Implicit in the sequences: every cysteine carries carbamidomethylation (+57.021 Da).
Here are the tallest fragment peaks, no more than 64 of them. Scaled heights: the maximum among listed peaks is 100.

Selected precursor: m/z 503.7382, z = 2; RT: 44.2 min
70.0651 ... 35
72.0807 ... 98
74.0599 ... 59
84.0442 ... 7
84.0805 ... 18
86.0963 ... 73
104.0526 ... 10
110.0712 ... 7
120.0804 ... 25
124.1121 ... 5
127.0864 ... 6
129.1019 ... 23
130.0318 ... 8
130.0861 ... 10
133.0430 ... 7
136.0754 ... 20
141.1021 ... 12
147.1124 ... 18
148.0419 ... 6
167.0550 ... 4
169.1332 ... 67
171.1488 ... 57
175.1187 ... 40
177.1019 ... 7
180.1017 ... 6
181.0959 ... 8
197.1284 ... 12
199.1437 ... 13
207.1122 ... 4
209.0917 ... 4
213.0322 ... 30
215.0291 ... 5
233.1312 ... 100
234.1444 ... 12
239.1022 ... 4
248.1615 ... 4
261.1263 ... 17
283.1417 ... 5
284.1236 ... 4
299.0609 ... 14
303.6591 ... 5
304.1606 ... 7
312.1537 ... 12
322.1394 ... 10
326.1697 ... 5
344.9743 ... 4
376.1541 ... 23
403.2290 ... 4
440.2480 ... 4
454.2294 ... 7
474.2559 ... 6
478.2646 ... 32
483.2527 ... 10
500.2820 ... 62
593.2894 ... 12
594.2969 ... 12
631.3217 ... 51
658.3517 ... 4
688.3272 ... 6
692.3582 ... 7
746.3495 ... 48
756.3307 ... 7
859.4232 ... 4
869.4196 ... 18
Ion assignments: 70.0651 -> immonium P; 72.0807 -> immonium V; 84.0442 -> immonium E-H2O; 86.0963 -> immonium L/I; 104.0526 -> immonium M; 175.1187 -> y1; 197.1284 -> b2-CH4SO; 233.1312 -> a2; 261.1263 -> b2; 304.1606 -> y2; 312.1537 -> b3-CH4SO; 326.1697 -> internal PVE; 376.1541 -> b3; 403.2290 -> y3; 483.2527 -> y4-NH3; 500.2820 -> y4; 631.3217 -> y5; 746.3495 -> y6
Suggested sequence: M(ox)IDMPVER
Probability: 99%
Modifications: oxidation on M1 | Matched intensity: 50% | Bonds covered: 6 of 7 | Species: Homo sapiens | Precursor neutral mass: 1005.462 Da

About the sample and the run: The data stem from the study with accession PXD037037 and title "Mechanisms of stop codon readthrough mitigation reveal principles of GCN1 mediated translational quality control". Species in the dataset: Caenorhabditis elegans and Homo sapiens. Proteins were digested with trypsin. The mass spectrometer used was Q Exactive HF, with HCD as the fragmentation method.